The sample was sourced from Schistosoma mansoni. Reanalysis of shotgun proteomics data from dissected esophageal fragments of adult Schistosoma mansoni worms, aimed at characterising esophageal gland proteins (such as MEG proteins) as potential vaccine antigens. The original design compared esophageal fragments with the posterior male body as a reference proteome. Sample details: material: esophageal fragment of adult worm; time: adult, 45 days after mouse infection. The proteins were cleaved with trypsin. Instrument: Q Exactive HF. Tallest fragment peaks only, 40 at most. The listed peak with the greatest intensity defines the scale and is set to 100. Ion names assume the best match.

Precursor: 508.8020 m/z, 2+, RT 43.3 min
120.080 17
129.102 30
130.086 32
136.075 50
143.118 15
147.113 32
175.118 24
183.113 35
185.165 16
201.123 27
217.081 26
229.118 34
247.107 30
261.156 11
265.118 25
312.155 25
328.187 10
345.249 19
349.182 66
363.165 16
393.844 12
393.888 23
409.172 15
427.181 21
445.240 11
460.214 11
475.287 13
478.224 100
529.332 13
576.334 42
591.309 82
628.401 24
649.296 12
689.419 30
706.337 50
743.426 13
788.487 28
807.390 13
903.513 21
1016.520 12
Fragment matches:
y(1)-H2O: 129.10
y(1)-NH3: 130.09
y(1): 147.11
a(2): 201.12
b(2): 229.12
b(3): 328.19
y(4): 475.29
y(5): 576.33
y(6): 689.42
y(7): 788.49
y(8): 903.51
Shortlist:
  IDVITTNIK, 0.55
  LDVLSQTIK, 0.45